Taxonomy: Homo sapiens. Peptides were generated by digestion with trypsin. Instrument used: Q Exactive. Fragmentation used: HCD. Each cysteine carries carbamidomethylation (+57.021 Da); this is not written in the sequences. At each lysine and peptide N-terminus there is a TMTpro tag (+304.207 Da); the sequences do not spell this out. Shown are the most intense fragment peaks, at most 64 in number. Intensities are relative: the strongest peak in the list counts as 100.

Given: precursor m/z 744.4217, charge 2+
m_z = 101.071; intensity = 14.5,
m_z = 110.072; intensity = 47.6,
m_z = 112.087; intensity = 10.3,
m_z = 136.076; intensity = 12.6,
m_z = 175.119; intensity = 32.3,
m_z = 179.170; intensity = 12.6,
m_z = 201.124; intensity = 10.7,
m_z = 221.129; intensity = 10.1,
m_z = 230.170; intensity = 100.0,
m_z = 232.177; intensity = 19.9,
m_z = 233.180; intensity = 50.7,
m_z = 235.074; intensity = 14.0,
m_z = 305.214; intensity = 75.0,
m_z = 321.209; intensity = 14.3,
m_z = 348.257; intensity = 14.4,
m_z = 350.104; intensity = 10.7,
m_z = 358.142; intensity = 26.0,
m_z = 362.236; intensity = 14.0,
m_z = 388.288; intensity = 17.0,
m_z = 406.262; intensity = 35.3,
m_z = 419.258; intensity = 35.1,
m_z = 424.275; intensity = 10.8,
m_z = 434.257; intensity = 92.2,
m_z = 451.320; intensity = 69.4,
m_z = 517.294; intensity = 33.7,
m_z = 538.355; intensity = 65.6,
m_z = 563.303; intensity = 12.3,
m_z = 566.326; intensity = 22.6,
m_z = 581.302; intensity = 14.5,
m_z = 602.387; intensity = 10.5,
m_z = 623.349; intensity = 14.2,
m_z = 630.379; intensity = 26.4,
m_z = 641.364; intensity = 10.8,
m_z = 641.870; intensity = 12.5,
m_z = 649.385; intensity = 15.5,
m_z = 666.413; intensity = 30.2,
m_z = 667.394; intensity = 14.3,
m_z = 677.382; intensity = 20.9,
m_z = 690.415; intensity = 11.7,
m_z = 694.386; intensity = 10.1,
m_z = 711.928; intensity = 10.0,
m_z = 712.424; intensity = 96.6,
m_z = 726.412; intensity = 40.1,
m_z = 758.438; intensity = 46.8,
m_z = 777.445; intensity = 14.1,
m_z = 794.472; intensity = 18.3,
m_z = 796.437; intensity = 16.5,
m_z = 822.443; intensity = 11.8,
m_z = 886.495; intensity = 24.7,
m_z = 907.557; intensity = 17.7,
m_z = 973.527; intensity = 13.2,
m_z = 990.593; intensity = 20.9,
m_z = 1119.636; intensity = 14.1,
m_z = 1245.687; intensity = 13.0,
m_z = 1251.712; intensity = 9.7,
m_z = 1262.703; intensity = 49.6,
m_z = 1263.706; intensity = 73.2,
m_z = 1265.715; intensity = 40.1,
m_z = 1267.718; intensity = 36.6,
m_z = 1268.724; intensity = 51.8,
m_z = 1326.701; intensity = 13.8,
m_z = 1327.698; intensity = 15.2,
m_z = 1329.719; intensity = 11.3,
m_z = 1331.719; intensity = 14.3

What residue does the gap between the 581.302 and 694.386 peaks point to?
Difference 113.084, in line with leucine or isoleucine (L/I) (residue mass 113.084).

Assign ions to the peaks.
101.071 = Imm-Q, 305.214 = cleaved tag, 406.262 = a1, 434.257 = b1, 451.320 = y1, 517.294 = b2-64, 538.355 = y2, 581.302 = b2, 630.379 = b3-64, 649.385 = y3-17, 666.413 = y3, 694.386 = b3, 712.424 = precursor-64(2+), 758.438 = b4-64, 777.445 = y4-17, 794.472 = y4, 822.443 = b4, 886.495 = b5-64, 907.557 = y5, 973.527 = b6-64, 990.593 = y6-64

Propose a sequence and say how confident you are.
* EM(ox)LQQSK 0.99

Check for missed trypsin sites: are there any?
Missed sites: 0.